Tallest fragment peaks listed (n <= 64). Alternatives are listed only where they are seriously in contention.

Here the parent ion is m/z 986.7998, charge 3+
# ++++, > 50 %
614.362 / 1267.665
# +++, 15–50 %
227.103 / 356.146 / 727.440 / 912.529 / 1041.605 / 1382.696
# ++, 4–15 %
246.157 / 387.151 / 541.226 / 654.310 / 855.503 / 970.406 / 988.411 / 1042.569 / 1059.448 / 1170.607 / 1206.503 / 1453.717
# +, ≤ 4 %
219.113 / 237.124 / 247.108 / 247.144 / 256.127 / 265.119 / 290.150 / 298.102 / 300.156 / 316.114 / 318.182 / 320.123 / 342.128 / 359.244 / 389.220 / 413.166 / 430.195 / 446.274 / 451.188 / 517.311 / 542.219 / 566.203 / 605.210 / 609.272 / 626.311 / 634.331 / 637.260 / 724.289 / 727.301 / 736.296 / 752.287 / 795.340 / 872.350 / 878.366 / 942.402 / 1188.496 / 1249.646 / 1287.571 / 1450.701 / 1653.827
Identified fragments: 219.113 = internal-FA, 227.103 = internal-PE, 237.124 = a2, 246.157 = y2, 247.108 = b2-H2O, 247.144 = internal-FV, 265.119 = b2, 290.150 = internal-FAA, 298.102 = internal-EAD-H2O, 300.156 = internal-VAE, 316.114 = internal-EAD, 318.182 = internal-AFV, 320.123 = internal-DGF, 342.128 = internal-DPE, 356.146 = internal-PEE, 359.244 = y3, 387.151 = internal-AEAD, 389.220 = internal-AAFV, 413.166 = internal-EADP, 446.274 = y4, 451.188 = b4, 517.311 = y5, 541.226 = internal-PEEGQ, 566.203 = b5, 605.210 = b6-H2O, 614.362 = y6, 634.331 = y12++, 654.310 = internal-PEEGQL, 727.440 = y7, 752.287 = b7-H2O, 855.503 = y8, 912.529 = y9, 970.406 = b9-H2O, 988.411 = b9, 1059.448 = b10, 1170.607 = y11, 1188.496 = b11-H2O, 1206.503 = b11, 1249.646 = y12-H2O, 1267.665 = y12, 1287.571 = b12-H2O, 1382.696 = y13, 1453.717 = y14, 1653.827 = y16
Call: YTADDGFFAAFVAEADPEEGQLPASLAR [0.99]
Modified residues: none | Calculated monoisotopic mass: 2957.3719 Da | Explained intensity: 88% | Cleavages seen: 19 of 27 | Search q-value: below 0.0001 | Measured neutral mass: 2957.378 Da

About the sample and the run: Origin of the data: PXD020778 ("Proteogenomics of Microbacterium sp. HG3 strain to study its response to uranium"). Derived from Microbacterium sp. Recorded for this sample: strain: HG3. Digest: trypsin. Instrument = Q Exactive HF.